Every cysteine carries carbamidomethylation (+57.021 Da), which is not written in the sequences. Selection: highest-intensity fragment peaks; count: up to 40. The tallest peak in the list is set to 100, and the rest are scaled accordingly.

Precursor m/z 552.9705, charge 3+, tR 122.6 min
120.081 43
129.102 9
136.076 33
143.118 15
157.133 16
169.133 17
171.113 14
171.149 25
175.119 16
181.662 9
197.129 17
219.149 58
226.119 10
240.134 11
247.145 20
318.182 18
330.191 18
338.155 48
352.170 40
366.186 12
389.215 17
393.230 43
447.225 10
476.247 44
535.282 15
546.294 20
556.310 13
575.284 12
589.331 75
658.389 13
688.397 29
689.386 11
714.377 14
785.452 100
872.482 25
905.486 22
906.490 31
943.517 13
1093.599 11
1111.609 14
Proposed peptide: FVAVEPAASPVLSGGQK - 0.99
Monoisotopic mass: 1655.8883 Da | Error: +0.8 ppm | Bonds covered: 10 of 16 | Species: Mycobacterium tuberculosis | Measured neutral mass: 1655.890 Da
Fragment assignments: immonium F at 120.081, y1-H2O at 129.102, int VA-CO at 143.118, int PV-CO at 169.133, int VA at 171.113, int PV at 197.129, a2 at 219.149, int PAA at 240.134, b2 at 247.145, b3 at 318.182, y4 at 389.215, y8²⁺ at 393.230, y5 at 476.247, b5 at 546.294, y12²⁺ at 556.310, y6 at 589.331, y7 at 688.397, b7 at 714.377, y8 at 785.452, y9 at 872.482, y10 at 943.517, y12-H2O at 1093.599, y12 at 1111.609

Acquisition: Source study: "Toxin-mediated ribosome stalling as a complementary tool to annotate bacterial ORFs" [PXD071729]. Taxon: Mycobacterium tuberculosis H37Rv. Protein cleavage by trypsin. Measurements were performed with Orbitrap Eclipse as the instrument.